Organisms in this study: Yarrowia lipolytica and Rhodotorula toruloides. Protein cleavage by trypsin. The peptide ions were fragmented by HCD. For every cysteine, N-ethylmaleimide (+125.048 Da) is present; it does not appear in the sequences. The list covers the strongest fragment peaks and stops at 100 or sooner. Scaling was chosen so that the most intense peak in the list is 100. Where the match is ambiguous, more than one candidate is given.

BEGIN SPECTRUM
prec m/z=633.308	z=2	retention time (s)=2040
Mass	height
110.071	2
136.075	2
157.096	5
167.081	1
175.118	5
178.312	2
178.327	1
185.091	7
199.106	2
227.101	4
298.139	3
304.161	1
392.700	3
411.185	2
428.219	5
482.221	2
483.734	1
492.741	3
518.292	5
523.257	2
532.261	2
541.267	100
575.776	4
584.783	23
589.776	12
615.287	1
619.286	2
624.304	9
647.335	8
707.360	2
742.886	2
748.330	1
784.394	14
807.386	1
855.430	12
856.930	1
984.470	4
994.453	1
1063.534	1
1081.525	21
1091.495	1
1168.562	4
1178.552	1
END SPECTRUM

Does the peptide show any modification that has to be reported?
No modifications to list.

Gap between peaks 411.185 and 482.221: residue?
Difference 71.036, in line with alanine (A) (residue mass 71.037).

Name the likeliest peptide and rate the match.
PSPEAHETIER
Estimated confidence: 99%

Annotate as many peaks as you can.
175.118 is y1, 304.161 is y2, 518.292 is y4, 647.335 is y5, 784.394 is y6, 392.700 is y6^2+, 855.430 is y7, 428.219 is y7^2+, 984.470 is y8, 492.741 is y8^2+, 1081.525 is y9, 541.267 is y9^2+, 1168.562 is y10, 584.783 is y10^2+, 185.091 is b2, 411.185 is b4, 482.221 is b5, 619.286 is b6, 748.330 is b7, 1091.495 is b10, 483.734 is y8-18^2+, 532.261 is y9-18^2+, 575.776 is y10-18^2+, 167.081 is b2-18, 157.096 is a2, 624.304 is parent-18^2+, 199.106 is int PE-28, 227.101 is int PE, 298.139 is int PEA, 110.071 is immonium H